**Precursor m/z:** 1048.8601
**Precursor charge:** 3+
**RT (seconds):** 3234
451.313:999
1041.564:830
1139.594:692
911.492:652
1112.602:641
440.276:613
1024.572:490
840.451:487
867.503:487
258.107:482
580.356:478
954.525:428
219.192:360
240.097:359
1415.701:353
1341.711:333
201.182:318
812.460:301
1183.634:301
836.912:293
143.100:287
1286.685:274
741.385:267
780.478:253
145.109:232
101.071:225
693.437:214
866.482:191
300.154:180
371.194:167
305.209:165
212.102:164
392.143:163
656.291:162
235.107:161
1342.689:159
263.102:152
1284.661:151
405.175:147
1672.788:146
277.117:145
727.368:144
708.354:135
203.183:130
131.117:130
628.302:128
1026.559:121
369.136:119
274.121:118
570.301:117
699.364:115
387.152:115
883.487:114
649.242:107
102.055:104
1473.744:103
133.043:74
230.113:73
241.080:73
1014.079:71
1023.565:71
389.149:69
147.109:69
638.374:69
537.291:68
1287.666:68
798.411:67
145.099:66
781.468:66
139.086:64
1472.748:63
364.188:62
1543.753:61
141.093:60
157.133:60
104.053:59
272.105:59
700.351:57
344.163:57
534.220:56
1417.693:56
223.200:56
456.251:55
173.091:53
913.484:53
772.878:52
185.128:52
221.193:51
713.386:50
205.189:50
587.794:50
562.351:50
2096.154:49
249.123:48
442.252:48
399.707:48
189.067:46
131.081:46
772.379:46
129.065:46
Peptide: [+304.2054]-LC[+57.0215]YVALDFEQEMGTAASSSSLEK[+304.2054] [0.99]
Mods: an iTRAQ 8-plex tag on the N-terminus, carbamidomethylation on C2 and an iTRAQ 8-plex tag on K23
Calculated mass: 3143.5616 Da
Matched intensity: 67%
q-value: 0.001
Measured neutral mass: 3143.558 Da
What each peak is:
  451.313 y1
  580.356 y2
  693.437 y3
  780.478 y4
  867.503 y5
  954.525 y6
  1041.564 y7
  1112.602 y8
  1183.634 y9
  1284.661 y10
  1341.711 y11
  1472.748 y12
  741.385 b3
  840.451 b4
  911.492 b5
  1024.572 b6
  1139.594 b7
  1286.685 b8
  1415.701 b9
  1543.753 b10
  1672.788 b11
  562.351 y2-H2O
  1023.565 y7-H2O
  713.386 a3
  812.460 a4
  157.133 int. AL-CO
  173.091 int. TA
  185.128 int. AL
  189.067 int. MG
  212.102 int. GTA-H2O
  230.113 int. GTA
  235.107 int. DF-CO
  240.097 int. EQ-H2O
  249.123 int. FE-CO
  258.107 int. EQ
  263.102 int. DF
  277.117 int. FE
  300.154 int. ALD
  389.149 int. QEM
  392.143 int. DFE
  405.175 int. FEQ
  101.071 immonium Q
  102.055 immonium E
  104.053 immonium M
  133.043 immonium C(cam)
  305.209 whole tag
  1473.744 y12 13C

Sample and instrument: Proteins were cut into peptides with trypsin. Acquisition instrument: Q Exactive.